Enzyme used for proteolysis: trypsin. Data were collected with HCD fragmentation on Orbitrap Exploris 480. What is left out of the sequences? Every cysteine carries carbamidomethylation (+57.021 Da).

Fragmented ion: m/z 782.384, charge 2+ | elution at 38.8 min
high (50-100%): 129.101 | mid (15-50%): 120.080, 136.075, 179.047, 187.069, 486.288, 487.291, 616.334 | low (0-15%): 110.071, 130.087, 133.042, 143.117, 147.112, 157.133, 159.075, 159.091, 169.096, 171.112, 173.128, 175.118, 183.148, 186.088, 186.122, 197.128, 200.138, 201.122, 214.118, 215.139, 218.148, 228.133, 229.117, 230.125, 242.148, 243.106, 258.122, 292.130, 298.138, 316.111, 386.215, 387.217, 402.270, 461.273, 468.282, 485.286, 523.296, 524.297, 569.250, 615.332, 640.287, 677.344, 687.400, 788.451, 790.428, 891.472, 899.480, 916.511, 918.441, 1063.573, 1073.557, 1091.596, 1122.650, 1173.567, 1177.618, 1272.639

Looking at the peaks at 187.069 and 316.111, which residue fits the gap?
A difference of 129.042 is observed; it matches glutamate (E), residue mass 129.043.

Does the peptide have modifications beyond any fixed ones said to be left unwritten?
The answer is no.

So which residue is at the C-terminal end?
Lysine, K.

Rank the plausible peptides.
1. GEEANFQTGLDALAK, probability 99%

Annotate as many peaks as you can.
129.10: y1-H2O | 120.08: Imm-F | 187.07: b2 | 147.11: y1 | 201.12: y2-NH3 | 788.45: y8 | 159.08: a2 | 1063.57: y10 | 687.40: y7 | 916.51: y9 | 1177.62: y11 | 899.48: y9-NH3 | 130.09: y1-NH3 | 218.15: y2 | 386.22: y8-NH3++ | 316.11: b3 | 200.14: y2-H2O | 402.27: y4

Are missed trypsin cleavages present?
None.